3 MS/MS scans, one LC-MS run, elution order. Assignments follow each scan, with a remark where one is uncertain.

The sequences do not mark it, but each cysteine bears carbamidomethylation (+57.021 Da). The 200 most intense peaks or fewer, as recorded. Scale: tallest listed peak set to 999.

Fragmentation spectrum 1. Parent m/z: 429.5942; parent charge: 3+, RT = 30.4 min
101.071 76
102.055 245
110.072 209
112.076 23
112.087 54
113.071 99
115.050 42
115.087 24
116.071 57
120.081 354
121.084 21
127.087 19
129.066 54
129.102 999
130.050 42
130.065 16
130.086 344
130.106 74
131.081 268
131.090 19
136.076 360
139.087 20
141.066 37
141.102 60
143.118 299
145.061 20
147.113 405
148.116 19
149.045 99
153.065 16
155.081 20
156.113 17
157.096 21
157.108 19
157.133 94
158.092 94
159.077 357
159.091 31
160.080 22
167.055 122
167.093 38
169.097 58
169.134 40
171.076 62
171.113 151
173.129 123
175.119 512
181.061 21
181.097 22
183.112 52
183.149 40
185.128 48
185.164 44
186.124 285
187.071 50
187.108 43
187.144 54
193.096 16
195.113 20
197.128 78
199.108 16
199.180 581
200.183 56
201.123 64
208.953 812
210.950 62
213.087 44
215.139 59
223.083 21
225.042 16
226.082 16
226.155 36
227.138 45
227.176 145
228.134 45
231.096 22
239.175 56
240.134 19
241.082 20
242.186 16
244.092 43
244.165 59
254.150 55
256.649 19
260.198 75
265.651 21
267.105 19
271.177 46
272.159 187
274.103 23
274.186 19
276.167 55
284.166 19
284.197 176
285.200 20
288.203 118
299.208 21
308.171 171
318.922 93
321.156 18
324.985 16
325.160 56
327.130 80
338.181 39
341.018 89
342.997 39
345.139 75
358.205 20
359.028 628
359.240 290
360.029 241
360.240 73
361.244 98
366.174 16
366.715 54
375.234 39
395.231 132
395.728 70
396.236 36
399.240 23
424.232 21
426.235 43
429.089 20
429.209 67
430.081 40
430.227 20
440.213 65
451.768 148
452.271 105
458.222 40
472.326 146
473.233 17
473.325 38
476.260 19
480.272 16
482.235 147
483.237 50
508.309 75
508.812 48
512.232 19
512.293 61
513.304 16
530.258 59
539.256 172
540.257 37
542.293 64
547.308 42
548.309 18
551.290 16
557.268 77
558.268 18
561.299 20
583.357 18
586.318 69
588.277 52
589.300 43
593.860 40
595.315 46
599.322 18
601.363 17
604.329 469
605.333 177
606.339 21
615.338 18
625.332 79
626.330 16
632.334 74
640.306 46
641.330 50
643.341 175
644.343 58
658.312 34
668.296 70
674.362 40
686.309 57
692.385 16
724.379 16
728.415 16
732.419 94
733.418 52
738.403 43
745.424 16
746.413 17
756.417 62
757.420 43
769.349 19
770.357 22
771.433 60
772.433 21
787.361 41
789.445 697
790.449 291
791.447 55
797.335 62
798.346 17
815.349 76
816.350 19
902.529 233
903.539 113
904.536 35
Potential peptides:
- TGLIIGKGGETIK | almost certain
Formula: C57H103N15O18
What each peak is: 147.11 = y1, 260.20 = y2, 361.24 = y3, 547.31 = y5, 604.33 = y6, 732.42 = y7, 366.72 = y7 2+, 789.45 = y8, 902.53 = y9, 451.77 = y9 2+, 508.31 = y10 2+, 159.08 = b2, 272.16 = b3, 129.10 = y1-H2O, 130.09 = y1-NH3, 242.19 = y2-H2O, 586.32 = y6-H2O, 358.21 = y7-NH3 2+, 771.43 = y8-H2O, 141.07 = b2-H2O, 254.15 = b3-H2O, 131.08 = a2, 244.17 = a3, 226.08 = internal GGE-H2O, 244.09 = internal GGE, 284.20 = internal GLI, 299.21 = internal IGK, 345.14 = internal GGET, 102.06 = imm E, 131.09 = y1-NH3 M+1, 148.12 = y1 M+1, 160.08 = b2 M+1, 285.20 = internal GLI M+1, 452.27 = y9 2+ M+1, 508.81 = y10 2+ M+1, 548.31 = y5 M+1, 605.33 = y6 M+1, 606.34 = y6 M+2, 733.42 = y7 M+1, 772.43 = y8-H2O M+1, 790.45 = y8 M+1, 791.45 = y8 M+2, 903.54 = y9 M+1, 904.54 = y9 M+2

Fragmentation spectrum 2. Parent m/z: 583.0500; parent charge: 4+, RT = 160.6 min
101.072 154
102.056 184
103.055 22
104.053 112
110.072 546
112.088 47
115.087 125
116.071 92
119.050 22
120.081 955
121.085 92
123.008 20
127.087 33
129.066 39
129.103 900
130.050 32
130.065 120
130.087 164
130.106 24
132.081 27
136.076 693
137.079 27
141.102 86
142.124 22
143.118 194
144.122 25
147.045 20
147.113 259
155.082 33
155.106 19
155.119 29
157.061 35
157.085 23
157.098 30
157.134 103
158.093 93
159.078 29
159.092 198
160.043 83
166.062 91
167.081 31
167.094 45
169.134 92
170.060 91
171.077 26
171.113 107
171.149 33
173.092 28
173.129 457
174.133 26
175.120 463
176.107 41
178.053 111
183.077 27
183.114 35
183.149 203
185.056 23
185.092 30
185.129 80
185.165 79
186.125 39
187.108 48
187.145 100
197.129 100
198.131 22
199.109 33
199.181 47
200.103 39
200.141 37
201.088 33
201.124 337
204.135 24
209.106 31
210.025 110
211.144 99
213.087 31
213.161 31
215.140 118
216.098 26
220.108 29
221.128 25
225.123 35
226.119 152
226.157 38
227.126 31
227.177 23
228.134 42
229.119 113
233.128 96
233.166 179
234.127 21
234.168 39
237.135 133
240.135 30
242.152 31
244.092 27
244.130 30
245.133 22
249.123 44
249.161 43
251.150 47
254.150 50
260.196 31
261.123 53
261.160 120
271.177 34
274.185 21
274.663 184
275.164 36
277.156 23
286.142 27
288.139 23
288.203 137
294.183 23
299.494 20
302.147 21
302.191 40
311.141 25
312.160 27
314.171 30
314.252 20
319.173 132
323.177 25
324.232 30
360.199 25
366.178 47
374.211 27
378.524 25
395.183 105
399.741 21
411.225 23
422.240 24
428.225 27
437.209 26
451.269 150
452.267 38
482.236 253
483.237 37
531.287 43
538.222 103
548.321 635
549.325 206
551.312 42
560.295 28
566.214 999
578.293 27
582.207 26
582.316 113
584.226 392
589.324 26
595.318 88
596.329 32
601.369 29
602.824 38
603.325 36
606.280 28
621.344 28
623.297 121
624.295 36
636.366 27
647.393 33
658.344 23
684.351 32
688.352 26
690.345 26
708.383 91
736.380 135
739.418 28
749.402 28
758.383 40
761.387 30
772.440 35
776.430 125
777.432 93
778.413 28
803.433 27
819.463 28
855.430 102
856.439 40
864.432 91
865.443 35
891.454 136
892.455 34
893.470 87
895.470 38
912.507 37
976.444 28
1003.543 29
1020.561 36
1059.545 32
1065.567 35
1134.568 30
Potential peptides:
- WAHLDIAGVMTNKDEVPYLR selected as M+1 | highly likely
- WAHLDIAGVMTN(+0.98)KDEVPYLR | less likely
Either deamidation, or the instrument picked a heavier isotope.
Formula: C105H162N28O30S
What each peak is (best match): 175.12 = y1, 288.20 = y2, 451.27 = y3, 548.32 = y4, 274.66 = y4 2+, 647.39 = y5, 776.43 = y6, 891.45 = y7, 761.39 = y13 2+, 395.18 = b3, 623.30 = b5, 736.38 = b6, 864.43 = b8, 158.09 = y1-NH3, 271.18 = y2-NH3, 531.29 = y4-NH3, 708.38 = a6, 578.29 = parent-H2O 4+, 228.13 = internal AGV, 242.15 = internal IAG, 288.14 = internal GVM, 366.18 = internal HLD, 374.21 = internal PYL, 102.06 = imm E, 104.05 = imm M, 110.07 = imm H, 112.09 = imm R-NH3, 136.08 = imm Y, 159.09 = imm W, 137.08 = imm Y M+1, 275.16 = y4 2+ M+1, 549.33 = y4 M+1, 624.30 = b5 M+1, 777.43 = y6 M+1, 892.46 = y7 M+1

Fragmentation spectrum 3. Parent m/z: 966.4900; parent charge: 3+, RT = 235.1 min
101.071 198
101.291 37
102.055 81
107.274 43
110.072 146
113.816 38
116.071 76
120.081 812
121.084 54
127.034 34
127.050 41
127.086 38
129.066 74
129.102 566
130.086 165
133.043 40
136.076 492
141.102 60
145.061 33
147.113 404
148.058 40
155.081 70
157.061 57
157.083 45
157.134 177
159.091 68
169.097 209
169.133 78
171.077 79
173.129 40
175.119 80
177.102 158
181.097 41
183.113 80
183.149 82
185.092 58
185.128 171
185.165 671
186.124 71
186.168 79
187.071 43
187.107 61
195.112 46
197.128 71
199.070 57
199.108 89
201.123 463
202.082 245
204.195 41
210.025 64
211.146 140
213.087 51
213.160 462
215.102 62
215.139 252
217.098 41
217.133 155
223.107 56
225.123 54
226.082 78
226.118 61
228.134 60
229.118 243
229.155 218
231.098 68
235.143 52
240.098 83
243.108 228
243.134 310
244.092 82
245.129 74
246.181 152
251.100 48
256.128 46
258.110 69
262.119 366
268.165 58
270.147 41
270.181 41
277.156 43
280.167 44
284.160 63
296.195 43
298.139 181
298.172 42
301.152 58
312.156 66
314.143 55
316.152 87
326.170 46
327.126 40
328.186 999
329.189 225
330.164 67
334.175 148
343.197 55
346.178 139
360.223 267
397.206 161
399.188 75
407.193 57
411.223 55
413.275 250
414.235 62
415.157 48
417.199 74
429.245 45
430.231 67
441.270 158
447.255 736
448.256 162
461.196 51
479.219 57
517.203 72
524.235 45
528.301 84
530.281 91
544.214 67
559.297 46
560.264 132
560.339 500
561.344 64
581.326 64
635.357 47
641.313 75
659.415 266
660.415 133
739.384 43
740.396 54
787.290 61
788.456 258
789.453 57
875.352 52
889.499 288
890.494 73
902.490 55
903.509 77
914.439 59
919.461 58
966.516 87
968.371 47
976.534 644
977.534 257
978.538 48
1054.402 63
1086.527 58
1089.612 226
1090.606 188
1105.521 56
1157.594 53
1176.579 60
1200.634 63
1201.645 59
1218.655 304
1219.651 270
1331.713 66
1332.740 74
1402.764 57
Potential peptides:
- LVDISYGGENGFNQAIELSTEVLSNVK selected as M+1 | more likely than not
What each peak is: 147.11 = y1, 246.18 = y2, 360.22 = y3, 447.26 = y4, 560.34 = y5, 659.42 = y6, 788.46 = y7, 889.50 = y8, 976.53 = y9, 1089.61 = y10, 1218.66 = y11, 1402.76 = y13, 213.16 = b2, 328.19 = b3, 441.27 = b4, 528.30 = b5, 1105.52 = b11, 129.10 = y1-H2O, 130.09 = y1-NH3, 229.16 = y2-NH3, 343.20 = y3-NH3, 429.25 = y4-H2O, 430.23 = y4-NH3, 1200.63 = y11-H2O, 1176.58 = y22-NH3 2+, 185.17 = a2, 413.28 = a4, 157.13 = internal AI-CO, 173.13 = internal IS-CO, 183.11 = internal IS-H2O, 185.13 = internal AI, 187.07 = internal GE, 187.11 = internal VD-CO, 201.12 = internal IS, 202.08 = internal SN, 213.09 = internal TE-H2O, 215.10 = internal VD, 215.14 = internal IE-CO, 223.11 = internal SY-CO, 225.12 = internal IE-H2O, 226.08 = internal EN-H2O, 229.12 = internal DI, 231.10 = internal TE, 243.11 = internal NQ, 243.13 = internal IE, 244.09 = internal EN, 251.10 = internal SY, 262.12 = internal FN, 298.14 = internal DIS-H2O, 301.15 = internal SNV, 312.16 = internal ELS-H2O, 314.14 = internal NQA, 316.15 = internal DIS, 330.16 = internal ELS, 414.24 = internal VLSN, 417.20 = internal STEV, 101.07 = imm Q, 102.06 = imm E, 120.08 = imm F, 136.08 = imm Y, 121.08 = imm F M+1, 186.17 = a2 M+1, 329.19 = b3 M+1, 448.26 = y4 M+1, 561.34 = y5 M+1, 660.42 = y6 M+1, 789.45 = y7 M+1, 977.53 = y9 M+1, 978.54 = y9 M+2, 1090.61 = y10 M+1, 1201.65 = y11-H2O M+1, 1219.65 = y11 M+1

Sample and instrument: The sample was sourced from Homo sapiens. Sample details: material: peripheral blood mononuclear cells; treatment: inflammatory stimulation; extract: cytoplasmic protein fraction; method: Q Exactive, shotgun LC-MS/MS. The sample was digested using trypsin. Fragmentation was carried out by HCD.